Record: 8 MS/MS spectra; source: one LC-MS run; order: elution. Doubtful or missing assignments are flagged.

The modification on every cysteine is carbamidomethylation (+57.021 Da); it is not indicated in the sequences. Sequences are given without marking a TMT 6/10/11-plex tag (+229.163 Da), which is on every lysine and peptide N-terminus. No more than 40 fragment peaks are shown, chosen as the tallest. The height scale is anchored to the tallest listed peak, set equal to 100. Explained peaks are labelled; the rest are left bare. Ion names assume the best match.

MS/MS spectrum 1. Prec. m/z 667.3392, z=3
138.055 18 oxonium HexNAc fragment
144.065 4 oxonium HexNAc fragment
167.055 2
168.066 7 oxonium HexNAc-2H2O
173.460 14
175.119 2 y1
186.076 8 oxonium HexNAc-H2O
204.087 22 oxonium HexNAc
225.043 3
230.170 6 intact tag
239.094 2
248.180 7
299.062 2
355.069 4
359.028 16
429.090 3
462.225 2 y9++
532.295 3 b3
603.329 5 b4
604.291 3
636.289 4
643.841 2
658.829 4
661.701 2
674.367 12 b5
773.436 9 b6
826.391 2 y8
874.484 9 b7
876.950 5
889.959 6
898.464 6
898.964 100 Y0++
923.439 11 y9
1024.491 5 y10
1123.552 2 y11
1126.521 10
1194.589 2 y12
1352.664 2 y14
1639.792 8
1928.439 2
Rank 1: SQSAAVTPSSTTSSTR with O-linked sugar of composition HexNAc1 (+203.079 Da); the site is not settled, 0.90
Measured neutral mass: 1998.996 Da

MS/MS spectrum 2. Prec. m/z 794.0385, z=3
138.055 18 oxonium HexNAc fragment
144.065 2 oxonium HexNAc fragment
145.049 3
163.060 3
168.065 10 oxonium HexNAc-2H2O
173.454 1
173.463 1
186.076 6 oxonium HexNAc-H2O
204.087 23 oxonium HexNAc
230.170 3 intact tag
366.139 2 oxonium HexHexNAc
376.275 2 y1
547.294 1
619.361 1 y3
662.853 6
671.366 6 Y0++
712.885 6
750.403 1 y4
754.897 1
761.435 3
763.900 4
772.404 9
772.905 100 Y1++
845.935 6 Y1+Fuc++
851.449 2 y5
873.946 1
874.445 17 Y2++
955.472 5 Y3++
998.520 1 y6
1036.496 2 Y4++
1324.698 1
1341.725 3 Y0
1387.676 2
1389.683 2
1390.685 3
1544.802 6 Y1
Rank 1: N[+1038.3751]FTMNEK, 0.90
Measured neutral mass: 2379.094 Da | Order not fixed by the main ion series: N5-E6

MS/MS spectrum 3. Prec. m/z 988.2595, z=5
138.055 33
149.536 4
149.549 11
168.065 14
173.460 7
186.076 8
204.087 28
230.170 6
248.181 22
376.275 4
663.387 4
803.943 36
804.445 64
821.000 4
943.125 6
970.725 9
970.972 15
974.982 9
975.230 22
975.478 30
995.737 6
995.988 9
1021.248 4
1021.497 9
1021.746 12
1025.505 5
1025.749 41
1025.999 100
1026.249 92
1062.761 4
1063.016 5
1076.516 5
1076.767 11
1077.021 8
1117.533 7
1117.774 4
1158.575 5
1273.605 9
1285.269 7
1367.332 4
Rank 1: none found
Measured neutral mass: 4936.261 Da

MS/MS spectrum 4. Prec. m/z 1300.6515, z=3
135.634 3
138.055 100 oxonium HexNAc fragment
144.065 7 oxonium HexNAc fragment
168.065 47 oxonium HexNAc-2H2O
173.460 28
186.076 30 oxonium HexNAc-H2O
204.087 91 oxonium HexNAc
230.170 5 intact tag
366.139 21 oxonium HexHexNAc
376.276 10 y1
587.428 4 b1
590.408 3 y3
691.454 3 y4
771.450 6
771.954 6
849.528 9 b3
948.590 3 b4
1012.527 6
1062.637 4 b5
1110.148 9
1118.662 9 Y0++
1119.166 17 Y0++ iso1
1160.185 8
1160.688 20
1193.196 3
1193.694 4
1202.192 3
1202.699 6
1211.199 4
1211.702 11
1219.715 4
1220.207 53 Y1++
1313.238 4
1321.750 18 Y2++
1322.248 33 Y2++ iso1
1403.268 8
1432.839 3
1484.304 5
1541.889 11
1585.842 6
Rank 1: KFDVNQLQN[+1663.6082]TTIK, 0.90
Measured neutral mass: 3898.933 Da | Order not fixed by the main ion series: F2-D3, Q6-N9, T11-I12

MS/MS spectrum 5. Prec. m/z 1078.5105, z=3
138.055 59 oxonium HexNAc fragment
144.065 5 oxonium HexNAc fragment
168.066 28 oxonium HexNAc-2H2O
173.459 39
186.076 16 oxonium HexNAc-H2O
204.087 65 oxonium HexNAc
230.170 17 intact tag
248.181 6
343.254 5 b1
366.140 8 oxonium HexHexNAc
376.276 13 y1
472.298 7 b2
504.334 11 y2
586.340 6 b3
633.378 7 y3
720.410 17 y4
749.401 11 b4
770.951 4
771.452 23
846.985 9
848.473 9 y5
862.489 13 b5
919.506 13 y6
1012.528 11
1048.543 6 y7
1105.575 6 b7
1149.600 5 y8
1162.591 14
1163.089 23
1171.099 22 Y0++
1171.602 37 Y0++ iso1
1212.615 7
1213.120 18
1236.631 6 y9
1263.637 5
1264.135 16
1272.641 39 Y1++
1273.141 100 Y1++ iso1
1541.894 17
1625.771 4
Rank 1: IENYIN[+892.3172]ESTEAQSEQK, 0.90
Measured neutral mass: 3232.510 Da | Order not fixed by the main ion series: N6-E7

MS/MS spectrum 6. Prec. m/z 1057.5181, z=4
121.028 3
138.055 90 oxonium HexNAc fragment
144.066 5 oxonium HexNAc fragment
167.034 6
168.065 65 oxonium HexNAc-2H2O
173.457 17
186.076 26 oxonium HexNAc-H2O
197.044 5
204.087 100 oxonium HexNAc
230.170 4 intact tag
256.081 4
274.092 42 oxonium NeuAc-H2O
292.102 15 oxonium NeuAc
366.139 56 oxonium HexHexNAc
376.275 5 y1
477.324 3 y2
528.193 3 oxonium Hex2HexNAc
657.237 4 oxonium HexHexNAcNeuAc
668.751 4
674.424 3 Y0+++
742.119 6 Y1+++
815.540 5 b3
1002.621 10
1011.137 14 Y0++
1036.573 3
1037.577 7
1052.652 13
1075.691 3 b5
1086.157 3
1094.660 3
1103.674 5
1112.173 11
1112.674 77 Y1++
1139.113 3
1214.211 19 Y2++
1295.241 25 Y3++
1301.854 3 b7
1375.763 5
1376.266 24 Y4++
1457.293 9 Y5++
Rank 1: KLDFIILN[+2204.7724]ETK selected as M+1, 0.90
Measured neutral mass: 4226.043 Da (M+1 peak) | Order not fixed by the main ion series: K1-D3, F4-I5, N8-E9

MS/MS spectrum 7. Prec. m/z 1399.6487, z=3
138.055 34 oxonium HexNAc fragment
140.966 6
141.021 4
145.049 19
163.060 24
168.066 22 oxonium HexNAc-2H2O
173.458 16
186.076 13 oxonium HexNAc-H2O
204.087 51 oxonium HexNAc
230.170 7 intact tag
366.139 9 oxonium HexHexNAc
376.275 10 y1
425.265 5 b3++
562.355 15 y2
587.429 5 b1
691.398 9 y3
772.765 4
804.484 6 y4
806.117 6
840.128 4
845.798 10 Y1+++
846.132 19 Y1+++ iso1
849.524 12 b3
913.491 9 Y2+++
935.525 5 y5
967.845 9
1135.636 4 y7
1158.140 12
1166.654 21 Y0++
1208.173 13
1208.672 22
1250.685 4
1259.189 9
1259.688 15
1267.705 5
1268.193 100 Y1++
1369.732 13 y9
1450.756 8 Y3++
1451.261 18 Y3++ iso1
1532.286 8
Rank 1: KFDN[+1864.6342]FSSLMLEWK, 0.90
Measured neutral mass: 4195.924 Da | Order not fixed by the main ion series: F2-D3, F5-S6, S7-L8

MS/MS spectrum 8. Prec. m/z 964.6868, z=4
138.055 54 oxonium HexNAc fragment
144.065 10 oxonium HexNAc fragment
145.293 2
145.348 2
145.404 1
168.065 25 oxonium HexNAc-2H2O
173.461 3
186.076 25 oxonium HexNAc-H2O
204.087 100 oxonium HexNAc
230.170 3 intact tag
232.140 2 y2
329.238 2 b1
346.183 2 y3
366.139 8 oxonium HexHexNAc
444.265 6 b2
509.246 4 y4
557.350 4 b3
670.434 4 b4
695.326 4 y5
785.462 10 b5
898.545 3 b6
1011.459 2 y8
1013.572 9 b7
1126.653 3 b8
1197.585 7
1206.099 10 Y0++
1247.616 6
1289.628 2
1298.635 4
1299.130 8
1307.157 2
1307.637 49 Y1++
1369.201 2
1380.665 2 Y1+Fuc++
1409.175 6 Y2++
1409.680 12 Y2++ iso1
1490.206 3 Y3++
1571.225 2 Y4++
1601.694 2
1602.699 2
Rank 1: VDLIDLDLCN[+1444.5339]STQWYNGR, 0.90
Measured neutral mass: 3854.718 Da | Order not fixed by the main ion series: C9-N10, S11-Q13, G17-R18

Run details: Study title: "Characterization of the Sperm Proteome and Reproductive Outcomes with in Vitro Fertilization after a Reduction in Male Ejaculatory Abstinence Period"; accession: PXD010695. The sample derives from Homo sapiens. The study asks why semen from a short ejaculatory abstinence gives better sperm quality and IVF outcomes. Normal men gave a semen sample after 3–7 days of abstinence and a second one after 1–3 hours, and sperm proteomes and protein lysine modifications were compared between the two abstinence periods. Experimental condition: material: sperm from semen; clinical group: normal. The digest was prepared with trypsin. Setup: Orbitrap Fusion, HCD.